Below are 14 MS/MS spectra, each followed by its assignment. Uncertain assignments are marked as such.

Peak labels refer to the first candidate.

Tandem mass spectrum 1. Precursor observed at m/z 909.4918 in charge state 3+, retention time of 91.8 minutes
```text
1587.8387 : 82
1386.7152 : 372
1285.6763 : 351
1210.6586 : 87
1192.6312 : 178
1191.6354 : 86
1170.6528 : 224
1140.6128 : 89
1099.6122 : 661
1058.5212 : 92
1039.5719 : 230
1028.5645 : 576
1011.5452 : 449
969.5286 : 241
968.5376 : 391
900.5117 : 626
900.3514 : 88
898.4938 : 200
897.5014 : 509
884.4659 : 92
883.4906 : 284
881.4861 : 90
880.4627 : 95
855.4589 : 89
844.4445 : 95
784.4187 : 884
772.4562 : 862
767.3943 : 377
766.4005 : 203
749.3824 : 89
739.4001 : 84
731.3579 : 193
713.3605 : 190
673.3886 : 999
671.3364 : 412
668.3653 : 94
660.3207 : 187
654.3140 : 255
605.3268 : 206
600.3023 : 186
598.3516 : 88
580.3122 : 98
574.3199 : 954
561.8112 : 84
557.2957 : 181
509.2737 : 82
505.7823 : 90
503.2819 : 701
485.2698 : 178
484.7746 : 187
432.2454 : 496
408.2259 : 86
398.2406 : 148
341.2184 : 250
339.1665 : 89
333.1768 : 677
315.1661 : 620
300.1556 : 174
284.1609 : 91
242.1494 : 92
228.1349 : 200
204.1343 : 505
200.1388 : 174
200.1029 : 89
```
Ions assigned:
- y2, 204.1343
- y9, 900.5117
- y10, 969.5286
- y10++, 485.2698
- y14++, 731.3579
- y16++, 844.4445
- y20++, 1028.5645
- b3, 300.1556
- b6, 671.3364
- b7, 784.4187
- b8, 855.4589
- b9, 968.5376
- b9++, 484.7746
- b10, 1039.5719
- y3-NH3, 284.1609
- y8-H2O++, 398.2406
- y9-NH3, 883.4906
- b6-NH3, 654.3140
- b7-H2O, 766.4005
- b7-NH3, 767.3943
- internal IIN, 341.2184
Shortlist:
1. ALDDKQIALAIINTNYS(-h2o)SQIGLTPGK (prob. 35%)
2. none of these (prob. 65%)

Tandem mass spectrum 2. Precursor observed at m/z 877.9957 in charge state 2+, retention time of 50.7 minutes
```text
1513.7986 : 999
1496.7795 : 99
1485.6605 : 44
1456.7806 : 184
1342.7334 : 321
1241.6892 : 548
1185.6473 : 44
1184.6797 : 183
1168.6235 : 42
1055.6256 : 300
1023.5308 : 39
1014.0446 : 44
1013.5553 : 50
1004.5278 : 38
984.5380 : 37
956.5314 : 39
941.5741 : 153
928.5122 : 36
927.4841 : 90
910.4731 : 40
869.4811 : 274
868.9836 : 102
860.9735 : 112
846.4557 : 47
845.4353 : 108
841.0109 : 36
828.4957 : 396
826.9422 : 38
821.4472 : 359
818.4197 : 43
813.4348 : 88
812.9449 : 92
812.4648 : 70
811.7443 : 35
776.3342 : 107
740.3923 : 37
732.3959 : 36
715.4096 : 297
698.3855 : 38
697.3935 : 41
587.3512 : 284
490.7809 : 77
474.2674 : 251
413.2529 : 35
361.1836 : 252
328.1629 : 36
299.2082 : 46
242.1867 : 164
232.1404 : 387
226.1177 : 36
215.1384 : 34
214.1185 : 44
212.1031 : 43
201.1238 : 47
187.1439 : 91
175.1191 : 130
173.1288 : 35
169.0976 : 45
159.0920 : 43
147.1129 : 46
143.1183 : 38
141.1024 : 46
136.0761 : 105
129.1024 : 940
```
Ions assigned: no assignments
Shortlist: unknown

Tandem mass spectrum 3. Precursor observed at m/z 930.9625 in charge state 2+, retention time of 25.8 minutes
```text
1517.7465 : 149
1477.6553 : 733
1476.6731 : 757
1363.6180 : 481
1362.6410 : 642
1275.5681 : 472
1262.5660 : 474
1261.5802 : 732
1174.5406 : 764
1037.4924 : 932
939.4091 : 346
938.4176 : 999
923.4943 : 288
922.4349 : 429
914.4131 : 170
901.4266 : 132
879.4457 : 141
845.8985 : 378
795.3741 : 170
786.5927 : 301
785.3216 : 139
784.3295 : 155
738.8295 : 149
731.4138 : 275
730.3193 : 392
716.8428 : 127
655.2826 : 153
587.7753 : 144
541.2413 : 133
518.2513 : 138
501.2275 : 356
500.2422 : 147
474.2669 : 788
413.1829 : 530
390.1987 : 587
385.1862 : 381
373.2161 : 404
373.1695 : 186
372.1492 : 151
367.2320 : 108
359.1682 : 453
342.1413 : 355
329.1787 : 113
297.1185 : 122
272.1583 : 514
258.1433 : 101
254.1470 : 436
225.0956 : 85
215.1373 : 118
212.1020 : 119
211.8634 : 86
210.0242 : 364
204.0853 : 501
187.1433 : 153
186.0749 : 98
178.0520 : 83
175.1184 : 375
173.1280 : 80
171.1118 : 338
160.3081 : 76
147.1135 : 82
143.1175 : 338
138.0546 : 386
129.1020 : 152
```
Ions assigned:
- y1, 175.1184
- y3, 373.2161
- y4, 474.2669
- y7, 938.4176
- y8, 1037.4924
- y9, 1174.5406
- y9++, 587.7753
- y10, 1261.5802
- y11, 1362.6410
- y12, 1476.6731
- y12++, 738.8295
- y13++, 795.3741
- y14++, 845.8985
- b2, 171.1118
- b3, 272.1583
- b9, 923.4943
- y12-NH3++, 730.3193
- b3-H2O, 254.1470
- b4-H2O, 367.2320
- a2, 143.1175
- parent-NH3++, 922.4349
- internal IT-CO, 187.1433
- internal IT, 215.1373
- internal SH, 225.0956
- internal TIN, 329.1787
Shortlist:
1. GITINTSHVE(cam)YDTPTR (prob. 40%)
2. GITINTSHVEYD(cam)TPTR (prob. 35%)
3. none of these (prob. 25%)
Localization is not certain.

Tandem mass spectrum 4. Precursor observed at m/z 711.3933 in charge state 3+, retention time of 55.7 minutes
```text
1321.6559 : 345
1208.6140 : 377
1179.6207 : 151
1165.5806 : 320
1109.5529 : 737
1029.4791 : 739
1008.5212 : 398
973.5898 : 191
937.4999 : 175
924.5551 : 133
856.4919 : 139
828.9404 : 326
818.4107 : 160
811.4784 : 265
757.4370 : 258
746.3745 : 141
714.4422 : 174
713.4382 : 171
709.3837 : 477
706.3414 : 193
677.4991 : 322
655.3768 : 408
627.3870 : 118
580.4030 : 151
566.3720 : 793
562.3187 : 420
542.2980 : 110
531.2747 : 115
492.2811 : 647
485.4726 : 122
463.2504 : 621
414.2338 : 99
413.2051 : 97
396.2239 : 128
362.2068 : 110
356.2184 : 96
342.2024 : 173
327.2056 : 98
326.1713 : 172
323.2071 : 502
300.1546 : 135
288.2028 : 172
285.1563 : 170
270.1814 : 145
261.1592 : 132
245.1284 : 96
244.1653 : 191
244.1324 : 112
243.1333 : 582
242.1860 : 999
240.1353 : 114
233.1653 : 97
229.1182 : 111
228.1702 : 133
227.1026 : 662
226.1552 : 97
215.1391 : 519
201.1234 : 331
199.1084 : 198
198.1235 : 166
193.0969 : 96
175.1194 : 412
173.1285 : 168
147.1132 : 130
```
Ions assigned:
- y1, 147.1132
- y3, 362.2068
- y4, 463.2504
- y5, 562.3187
- y6, 709.3837
- y8, 937.4999
- y10, 1109.5529
- y11, 1208.6140
- b2, 270.1814
- b3, 327.2056
- b6++, 342.2024
- b7, 811.4784
- b8, 924.5551
- a2, 242.1860
- internal LGDK, 414.2338
Shortlist:
1. (cam)-VLGDKIQLVGDDLFVTNTK (prob. 60%)
2. none of these (prob. 40%)

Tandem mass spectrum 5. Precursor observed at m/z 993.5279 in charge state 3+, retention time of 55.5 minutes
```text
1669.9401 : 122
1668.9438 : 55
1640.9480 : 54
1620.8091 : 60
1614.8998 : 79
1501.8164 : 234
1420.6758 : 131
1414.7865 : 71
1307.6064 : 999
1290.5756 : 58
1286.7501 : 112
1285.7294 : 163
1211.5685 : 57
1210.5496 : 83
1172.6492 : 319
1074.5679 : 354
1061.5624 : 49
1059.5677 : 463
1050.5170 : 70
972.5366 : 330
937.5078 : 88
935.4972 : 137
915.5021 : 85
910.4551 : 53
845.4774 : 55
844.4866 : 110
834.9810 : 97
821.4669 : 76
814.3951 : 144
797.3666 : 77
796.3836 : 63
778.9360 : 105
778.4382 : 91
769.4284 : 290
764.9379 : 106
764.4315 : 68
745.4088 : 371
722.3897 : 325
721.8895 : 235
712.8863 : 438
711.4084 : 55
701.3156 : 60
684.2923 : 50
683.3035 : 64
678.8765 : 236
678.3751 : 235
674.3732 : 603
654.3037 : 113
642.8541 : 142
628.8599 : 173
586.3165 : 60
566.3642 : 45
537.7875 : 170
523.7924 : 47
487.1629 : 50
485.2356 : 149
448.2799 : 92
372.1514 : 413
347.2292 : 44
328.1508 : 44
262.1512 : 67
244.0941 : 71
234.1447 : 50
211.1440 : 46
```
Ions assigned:
- y2, 262.1512
- y6, 722.3897
- y7, 821.4669
- y8, 935.4972
- y9, 1050.5170
- y10, 1210.5496
- y11, 1307.6064
- y11++, 654.3037
- y12, 1420.6758
- y14, 1620.8091
- b7, 711.4084
- b9, 937.5078
- b10, 1074.5679
- b10++, 537.7875
- b11++, 586.3165
- b12++, 642.8541
- b13++, 678.3751
- b14++, 721.8895
- b15++, 778.4382
- b16, 1668.9438
- b16++, 834.9810
- y11-NH3, 1290.5756
- b14-H2O++, 712.8863
- b15-H2O++, 769.4284
- a16, 1640.9480
- internal PL, 211.1440
- internal PC(cam)DN, 487.1629
- b13++ M+1, 678.8765
- b15++ M+1, 778.9360
- b16 M+1, 1669.9401
Shortlist:
1. VGVEAVRPEHPLASLLPC(cam)DNVFAIESR selected as M+3 (prob. 99%)
Modifications: carbamidomethylation on C18
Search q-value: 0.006

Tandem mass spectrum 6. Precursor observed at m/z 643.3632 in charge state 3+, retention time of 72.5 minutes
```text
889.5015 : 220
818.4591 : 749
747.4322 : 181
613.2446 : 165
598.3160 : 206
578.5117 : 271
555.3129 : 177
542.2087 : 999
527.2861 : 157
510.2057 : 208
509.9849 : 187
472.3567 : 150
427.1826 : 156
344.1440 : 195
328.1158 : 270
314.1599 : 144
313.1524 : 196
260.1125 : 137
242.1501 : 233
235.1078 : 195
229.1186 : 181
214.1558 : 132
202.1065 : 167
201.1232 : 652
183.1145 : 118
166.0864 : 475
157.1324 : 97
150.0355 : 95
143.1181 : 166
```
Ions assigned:
- y7, 747.4322
- y8, 818.4591
- y9, 889.5015
- b2, 242.1501
- b5, 527.2861
- b6, 598.3160
- a1, 143.1181
- a2, 214.1558
Shortlist:
1. (cam)-LAVGEALTNLAATEIGSLK (prob. 40%)
2. none of these (prob. 60%)

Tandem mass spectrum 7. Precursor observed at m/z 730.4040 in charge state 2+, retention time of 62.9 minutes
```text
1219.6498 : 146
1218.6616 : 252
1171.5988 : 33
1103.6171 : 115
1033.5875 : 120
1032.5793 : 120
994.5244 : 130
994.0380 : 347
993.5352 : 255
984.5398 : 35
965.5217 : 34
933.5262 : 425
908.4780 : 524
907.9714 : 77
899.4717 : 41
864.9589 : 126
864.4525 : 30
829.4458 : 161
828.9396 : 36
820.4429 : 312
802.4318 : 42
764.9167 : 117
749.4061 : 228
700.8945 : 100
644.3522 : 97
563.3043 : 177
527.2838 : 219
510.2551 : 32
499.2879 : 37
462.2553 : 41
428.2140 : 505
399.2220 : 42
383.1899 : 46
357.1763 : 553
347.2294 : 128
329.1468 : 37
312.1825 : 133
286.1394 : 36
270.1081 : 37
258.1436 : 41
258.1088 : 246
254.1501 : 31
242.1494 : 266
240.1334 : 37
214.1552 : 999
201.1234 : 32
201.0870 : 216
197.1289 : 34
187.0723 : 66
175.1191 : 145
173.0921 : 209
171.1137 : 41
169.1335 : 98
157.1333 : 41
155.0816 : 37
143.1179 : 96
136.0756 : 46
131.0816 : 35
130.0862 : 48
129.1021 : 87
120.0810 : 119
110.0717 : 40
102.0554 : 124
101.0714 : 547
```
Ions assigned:
- y3, 347.2294
- y4, 462.2553
- y5, 563.3043
- y7, 749.4061
- y8, 820.4429
- y9, 933.5262
- y12, 1218.6616
- b2, 242.1494
- b3, 357.1763
- b4, 428.2140
- b5, 527.2838
- y1-H2O, 129.1021
- y1-NH3, 130.0862
- y8-H2O, 802.4318
- a1, 101.0714
- a2, 214.1552
- a5, 499.2879
- internal AV-CO, 143.1179
- internal AV, 171.1137
- internal DA, 187.0723
- internal VT, 201.1234
- internal ASV-H2O, 240.1334
- internal ASV, 258.1436
- internal DAV, 286.1394
- internal LDAV, 399.2220
Shortlist:
1. (cam)-ALDAVIASVTDSLK (prob. 75%)
2. none of these (prob. 25%)

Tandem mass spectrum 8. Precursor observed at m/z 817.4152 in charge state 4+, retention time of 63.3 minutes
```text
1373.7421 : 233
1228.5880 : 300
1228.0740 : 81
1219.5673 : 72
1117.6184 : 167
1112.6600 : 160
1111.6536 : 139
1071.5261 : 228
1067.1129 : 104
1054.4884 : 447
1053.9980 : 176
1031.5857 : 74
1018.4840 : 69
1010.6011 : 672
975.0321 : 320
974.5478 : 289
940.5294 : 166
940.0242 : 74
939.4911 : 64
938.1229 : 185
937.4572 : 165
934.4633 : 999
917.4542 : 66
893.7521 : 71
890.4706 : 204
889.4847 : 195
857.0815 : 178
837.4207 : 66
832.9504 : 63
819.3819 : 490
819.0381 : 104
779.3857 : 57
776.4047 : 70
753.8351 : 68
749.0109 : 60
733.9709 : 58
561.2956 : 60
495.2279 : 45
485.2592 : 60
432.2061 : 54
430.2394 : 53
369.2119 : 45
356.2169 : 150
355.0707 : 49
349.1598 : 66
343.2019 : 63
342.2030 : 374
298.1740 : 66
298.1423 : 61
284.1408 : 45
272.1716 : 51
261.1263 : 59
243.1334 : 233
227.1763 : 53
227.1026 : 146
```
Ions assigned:
- y2, 272.1716
- y5, 561.2956
- y7, 837.4207
- y8, 934.4633
- y9, 1071.5261
- y12++, 753.8351
- y17++, 1053.9980
- y20++, 1228.0740
- y23+++, 937.4572
- b3, 342.2030
- y9-NH3, 1054.4884
- y20-NH3++, 1219.5673
- internal PNH, 349.1598
- internal EII, 356.2169
- internal EIIE, 485.2592
Shortlist:
1. LVEIIELPNHPWFVAC(cam)QFHPEFTSTPR selected as M+2 (prob. 90%)
Modifications: carbamidomethylation on C16
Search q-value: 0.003

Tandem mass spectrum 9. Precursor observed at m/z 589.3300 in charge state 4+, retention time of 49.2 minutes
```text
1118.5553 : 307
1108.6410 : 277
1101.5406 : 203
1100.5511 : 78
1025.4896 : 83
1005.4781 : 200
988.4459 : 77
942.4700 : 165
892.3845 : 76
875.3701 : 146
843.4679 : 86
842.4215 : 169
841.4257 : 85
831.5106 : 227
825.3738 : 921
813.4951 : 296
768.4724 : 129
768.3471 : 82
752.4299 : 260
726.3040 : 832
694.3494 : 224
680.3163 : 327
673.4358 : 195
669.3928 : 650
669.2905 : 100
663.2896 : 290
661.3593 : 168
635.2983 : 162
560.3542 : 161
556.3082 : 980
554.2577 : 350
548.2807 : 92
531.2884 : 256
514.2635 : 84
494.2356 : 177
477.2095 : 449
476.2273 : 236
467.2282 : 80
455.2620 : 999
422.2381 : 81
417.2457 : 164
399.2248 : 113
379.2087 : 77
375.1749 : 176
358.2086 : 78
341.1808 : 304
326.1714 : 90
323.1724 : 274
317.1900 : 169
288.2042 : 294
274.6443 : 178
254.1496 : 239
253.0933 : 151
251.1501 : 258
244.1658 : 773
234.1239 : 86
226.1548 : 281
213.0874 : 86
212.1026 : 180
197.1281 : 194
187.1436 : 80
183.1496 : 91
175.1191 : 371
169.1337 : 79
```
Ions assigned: no assignments
Shortlist: unknown

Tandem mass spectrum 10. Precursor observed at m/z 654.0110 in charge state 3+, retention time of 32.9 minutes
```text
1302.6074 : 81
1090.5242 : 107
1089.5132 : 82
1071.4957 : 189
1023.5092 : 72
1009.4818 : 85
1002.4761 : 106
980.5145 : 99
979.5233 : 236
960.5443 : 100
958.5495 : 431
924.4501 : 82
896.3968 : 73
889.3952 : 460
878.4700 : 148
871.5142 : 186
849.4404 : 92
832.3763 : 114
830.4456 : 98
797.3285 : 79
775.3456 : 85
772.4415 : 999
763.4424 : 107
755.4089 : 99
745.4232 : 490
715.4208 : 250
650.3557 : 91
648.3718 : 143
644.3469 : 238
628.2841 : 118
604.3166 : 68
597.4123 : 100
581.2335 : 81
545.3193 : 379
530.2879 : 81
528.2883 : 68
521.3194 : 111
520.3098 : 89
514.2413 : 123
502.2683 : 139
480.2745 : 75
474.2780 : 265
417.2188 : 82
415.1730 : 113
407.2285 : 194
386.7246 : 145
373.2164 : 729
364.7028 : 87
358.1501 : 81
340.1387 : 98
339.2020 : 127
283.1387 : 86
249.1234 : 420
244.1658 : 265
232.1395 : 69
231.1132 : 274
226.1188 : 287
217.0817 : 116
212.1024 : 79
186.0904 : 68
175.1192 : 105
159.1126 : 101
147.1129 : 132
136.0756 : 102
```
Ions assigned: no assignments
Shortlist: unassigned

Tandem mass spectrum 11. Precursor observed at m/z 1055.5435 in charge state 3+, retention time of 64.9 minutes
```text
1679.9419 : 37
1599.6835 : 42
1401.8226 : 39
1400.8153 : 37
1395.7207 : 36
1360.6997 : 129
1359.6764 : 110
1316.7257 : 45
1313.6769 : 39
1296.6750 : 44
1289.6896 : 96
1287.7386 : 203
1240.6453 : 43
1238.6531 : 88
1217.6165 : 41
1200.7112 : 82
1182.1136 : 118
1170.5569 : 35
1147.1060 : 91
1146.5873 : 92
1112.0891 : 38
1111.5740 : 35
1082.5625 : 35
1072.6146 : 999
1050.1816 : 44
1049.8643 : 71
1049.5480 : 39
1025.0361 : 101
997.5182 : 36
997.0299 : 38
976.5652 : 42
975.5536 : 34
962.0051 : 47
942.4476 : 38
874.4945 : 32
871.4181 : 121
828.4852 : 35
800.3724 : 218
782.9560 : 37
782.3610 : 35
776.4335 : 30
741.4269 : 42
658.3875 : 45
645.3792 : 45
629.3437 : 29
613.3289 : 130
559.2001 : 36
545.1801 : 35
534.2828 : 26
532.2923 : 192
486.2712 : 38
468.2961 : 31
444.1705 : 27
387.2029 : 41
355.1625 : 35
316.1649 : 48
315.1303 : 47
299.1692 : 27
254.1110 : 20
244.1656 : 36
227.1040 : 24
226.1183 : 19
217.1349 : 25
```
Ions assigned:
- y6, 658.3875
- y8, 828.4852
- y9, 975.5536
- y10, 1072.6146
- y11, 1200.7112
- y12, 1287.7386
- y13, 1400.8153
- y19++, 997.0299
- y22++, 1146.5873
- y23++, 1182.1136
- y24++, 1238.6531
- b3, 315.1303
- b4, 444.1705
- b5, 559.2001
- b7, 800.3724
- b8, 871.4181
- b9, 942.4476
- b11, 1170.5569
- b16, 1599.6835
- b7-H2O, 782.3610
- y9 M+1, 976.5652
- y13 M+1, 1401.8226
Shortlist:
1. NAEEDKIAALDAGADDYLSKPFGIGELLAR selected as M+2 (prob. 99%)
Modifications: none
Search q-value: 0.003

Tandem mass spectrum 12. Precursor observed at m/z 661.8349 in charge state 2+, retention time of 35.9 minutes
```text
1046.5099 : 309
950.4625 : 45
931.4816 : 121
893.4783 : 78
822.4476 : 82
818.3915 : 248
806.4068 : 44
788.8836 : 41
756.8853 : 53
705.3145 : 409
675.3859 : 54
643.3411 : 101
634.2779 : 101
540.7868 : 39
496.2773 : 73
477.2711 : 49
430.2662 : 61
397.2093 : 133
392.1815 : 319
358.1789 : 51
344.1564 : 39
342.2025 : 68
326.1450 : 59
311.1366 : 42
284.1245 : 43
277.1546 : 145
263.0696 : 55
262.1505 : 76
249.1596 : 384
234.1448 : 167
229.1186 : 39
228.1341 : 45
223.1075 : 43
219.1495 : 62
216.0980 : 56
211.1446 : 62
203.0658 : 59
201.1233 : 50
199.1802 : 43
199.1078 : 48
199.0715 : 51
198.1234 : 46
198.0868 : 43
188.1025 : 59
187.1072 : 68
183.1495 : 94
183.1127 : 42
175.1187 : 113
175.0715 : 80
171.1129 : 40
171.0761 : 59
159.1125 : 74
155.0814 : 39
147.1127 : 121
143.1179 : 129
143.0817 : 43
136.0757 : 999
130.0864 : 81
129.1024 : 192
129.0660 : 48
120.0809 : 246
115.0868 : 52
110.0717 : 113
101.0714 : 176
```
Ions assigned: no assignments
Shortlist: no confident match

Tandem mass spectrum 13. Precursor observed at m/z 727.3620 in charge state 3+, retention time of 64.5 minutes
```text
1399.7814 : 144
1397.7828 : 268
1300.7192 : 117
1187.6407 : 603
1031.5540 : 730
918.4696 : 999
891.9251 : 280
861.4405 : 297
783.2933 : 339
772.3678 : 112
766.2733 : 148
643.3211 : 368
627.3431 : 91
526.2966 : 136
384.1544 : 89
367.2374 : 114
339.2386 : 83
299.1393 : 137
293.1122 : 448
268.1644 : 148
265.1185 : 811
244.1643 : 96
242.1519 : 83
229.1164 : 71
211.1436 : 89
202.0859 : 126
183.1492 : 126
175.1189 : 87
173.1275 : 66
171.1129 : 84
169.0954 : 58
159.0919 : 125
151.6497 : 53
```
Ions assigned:
- y4, 526.2966
- y5, 627.3431
- y7, 861.4405
- y8, 918.4696
- y9, 1031.5540
- y11, 1187.6407
- y12, 1300.7192
- y13, 1397.7828
- b2, 293.1122
- b6, 783.2933
- b6-NH3, 766.2733
- a2, 265.1185
- internal LG, 171.1129
- internal PL-CO, 183.1492
- internal PL, 211.1436
- internal PLG, 268.1644
Shortlist:
1. YEFDNNPLGVIGSFTHVE(me)K (prob. 80%)
2. none of these (prob. 20%)

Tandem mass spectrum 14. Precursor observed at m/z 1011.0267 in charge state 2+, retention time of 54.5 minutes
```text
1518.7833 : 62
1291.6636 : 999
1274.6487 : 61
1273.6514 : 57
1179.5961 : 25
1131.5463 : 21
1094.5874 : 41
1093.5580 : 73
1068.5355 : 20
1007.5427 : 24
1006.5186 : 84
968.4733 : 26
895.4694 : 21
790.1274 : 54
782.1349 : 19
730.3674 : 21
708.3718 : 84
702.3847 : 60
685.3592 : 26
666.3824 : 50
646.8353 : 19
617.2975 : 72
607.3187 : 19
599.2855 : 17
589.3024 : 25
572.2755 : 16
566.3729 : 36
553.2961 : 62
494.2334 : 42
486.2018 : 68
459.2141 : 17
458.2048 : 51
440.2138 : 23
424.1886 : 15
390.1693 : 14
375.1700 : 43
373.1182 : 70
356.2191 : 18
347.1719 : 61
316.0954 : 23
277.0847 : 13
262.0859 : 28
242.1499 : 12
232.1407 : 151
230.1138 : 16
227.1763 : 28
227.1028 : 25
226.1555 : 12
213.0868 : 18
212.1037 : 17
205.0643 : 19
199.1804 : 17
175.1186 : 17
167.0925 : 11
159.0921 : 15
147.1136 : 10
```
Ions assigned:
- y1, 175.1186
- y2, 232.1407
- y3, 347.1719
- y4, 494.2334
- y5, 607.3187
- y6, 708.3718
- y9, 1006.5186
- y10, 1093.5580
- y12, 1291.6636
- y15, 1518.7833
- b2, 227.1763
- b3, 356.2191
- b6, 617.2975
- b7, 730.3674
- y5-H2O, 589.3024
- y12-H2O, 1273.6514
- y12-NH3, 1274.6487
- b6-CH4SO, 553.2961
- b6-H2O, 599.2855
- b7-CH4SO, 666.3824
- a2, 199.1804
- a7, 702.3847
- internal M(ox)G, 205.0643
- internal QI, 242.1499
- internal M(ox)GG, 262.0859
- internal EM(ox), 277.0847
- internal M(ox)GGI, 375.1700
- internal LEM(ox), 390.1693
Shortlist:
1. LLEM(ox)GGIPTSGQITLFDGR (prob. 99%)
Modifications: oxidation on M4
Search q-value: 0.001

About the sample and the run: Digestion was done with trypsin. The spectra come from Q Exactive HF, and fragmentation was by HCD.